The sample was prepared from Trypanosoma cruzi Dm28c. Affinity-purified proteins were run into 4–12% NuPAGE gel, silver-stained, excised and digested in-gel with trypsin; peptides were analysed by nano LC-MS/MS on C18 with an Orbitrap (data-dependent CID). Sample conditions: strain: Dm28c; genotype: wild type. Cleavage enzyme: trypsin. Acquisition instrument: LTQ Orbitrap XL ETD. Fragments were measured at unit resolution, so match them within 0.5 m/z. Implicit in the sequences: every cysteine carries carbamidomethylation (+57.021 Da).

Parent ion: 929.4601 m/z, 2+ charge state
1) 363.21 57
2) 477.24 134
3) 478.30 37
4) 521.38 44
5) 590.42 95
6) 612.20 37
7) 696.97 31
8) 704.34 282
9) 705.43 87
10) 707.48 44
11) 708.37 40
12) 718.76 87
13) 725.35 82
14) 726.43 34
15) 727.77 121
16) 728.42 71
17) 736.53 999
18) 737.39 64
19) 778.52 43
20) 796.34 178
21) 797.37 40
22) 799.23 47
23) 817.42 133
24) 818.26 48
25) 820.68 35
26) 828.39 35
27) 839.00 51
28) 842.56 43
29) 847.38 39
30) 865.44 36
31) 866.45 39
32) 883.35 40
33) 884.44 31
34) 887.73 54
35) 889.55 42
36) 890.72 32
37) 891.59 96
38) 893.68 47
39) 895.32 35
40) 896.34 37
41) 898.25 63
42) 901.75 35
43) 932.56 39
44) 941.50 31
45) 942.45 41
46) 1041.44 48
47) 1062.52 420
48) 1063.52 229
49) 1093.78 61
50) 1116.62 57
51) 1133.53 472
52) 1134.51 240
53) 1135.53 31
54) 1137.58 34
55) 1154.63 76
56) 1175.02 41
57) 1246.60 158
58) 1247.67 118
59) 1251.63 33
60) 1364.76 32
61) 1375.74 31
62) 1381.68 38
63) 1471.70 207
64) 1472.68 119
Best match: GEAEPQLAMNLNINSTR - very high
Modified residues: none | Theoretical neutral mass: 1856.9051 Da | Mass error: +0.3 ppm | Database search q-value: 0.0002 | Protein: dTDP-glucose 4,6-dehydratase (TCDM_01461, V5BU59) | Location: 96-112 | Taxon: Trypanosoma cruzi | Order not shown by the fragments: G1-E4, P5-Q6, M9-N10, S15-R17
Labelled peaks: y(13)++ 736.53, y(10) 1133.53, y(9) 1062.52, y(6) 704.34, y(10) 13C 1134.51, y(9) 13C 1063.52, y(13) 1471.70, b(8) 796.34, y(11) 1246.60, y(4) 477.24, y(7) 817.42, y(13) 13C 1472.68, y(11) 13C 1247.67, y(5) 590.42, y(6) 13C 705.43, b(7) 725.35, b(11) 1154.63, y(3) 363.21, y(10)-NH3 1116.62, y(7) 13C 818.26, b(10) 1041.44, b(8) 13C 797.37, b(13) 1381.68, b(6) 612.20, y(4) 13C 478.30, b(7) 13C 726.43, b(11)-NH3 1137.58, b(12)-NH3 1251.63, b(13)-NH3 1364.76